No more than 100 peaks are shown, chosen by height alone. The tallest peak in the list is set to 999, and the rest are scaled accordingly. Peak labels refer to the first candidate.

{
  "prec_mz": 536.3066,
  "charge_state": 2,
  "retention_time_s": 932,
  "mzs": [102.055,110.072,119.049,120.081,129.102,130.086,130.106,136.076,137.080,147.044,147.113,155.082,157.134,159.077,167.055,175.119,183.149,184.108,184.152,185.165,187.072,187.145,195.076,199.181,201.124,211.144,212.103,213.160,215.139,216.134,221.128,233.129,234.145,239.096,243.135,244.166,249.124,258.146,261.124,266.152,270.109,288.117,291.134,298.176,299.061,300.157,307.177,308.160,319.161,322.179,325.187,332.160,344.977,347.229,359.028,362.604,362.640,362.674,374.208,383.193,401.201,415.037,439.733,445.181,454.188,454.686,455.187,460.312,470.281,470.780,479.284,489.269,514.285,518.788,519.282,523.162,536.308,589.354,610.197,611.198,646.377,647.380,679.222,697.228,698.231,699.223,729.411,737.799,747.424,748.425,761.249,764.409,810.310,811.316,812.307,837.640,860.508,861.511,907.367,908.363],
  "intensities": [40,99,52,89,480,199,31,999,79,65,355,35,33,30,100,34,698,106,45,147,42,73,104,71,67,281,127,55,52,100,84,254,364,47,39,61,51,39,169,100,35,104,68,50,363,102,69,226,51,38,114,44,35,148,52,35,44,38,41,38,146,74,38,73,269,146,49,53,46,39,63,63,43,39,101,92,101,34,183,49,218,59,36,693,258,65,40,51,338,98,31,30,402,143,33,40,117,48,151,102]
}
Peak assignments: 147.113 y1 +K, 234.145 y2 +S, 347.229 y3 +I, 460.312 y4 +I, 589.354 y5 +E, 646.377 y6 +G, 747.424 y7 +T, 860.508 y8 +L, 479.284 y9^2 +P, 212.103 b2 +NP, 325.187 b3 +L, 129.102 y1-H2O, 130.086 y1-NH3, 216.134 y2-H2O, 729.411 y7-H2O, 470.281 y9-H2O^2, 195.076 b2-NH3, 307.177 b3-H2O, 308.160 b3-NH3, 184.108 a2, 536.308 p^2, 270.109 int. TGE-H2O, 288.117 int. TGE, 300.157 int. GEI, 401.201 int. LTGE, 102.055 imm(E), 130.106 y1-H2O iso1, 470.780 y9-H2O^2 iso1, 647.380 y6 iso1, 748.425 y7 iso1, 861.511 y8 iso1
Best match: NPLTGEIISK
Estimated confidence: 99%
Close rivals: none close
PTMs: none | Elemental formula: C47H82N12O16 | Calculated monoisotopic mass: 1070.5972 Da | Explained intensity: 34%

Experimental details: Proteolytic enzyme: trypsin. Note that the instrument was Q Exactive HF.